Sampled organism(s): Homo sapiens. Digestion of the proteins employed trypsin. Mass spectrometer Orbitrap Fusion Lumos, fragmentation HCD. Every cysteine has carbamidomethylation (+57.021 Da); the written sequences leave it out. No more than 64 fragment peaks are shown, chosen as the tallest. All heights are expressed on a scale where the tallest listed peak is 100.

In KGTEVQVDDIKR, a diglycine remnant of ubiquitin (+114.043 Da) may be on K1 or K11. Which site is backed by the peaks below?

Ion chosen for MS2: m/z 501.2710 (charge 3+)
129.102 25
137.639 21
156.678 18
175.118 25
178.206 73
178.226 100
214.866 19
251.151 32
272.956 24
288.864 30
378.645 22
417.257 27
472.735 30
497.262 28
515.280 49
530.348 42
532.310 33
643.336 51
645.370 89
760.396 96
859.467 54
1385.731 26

Supporting ion data: y4 at 645.370, y5 at 760.396 and y6 at 859.467. Fit: K11, not K1. Site: K11. Peptide: KGTEVQVDDIK(+114.04)R.

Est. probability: 0.99
Peaks accounted for: 175.118 [y1], 417.257 [y2], 497.262 [b5-H2O], 515.280 [b5], 530.348 [y3], 643.336 [b6], 645.370 [y4], 760.396 [y5], 859.467 [y6]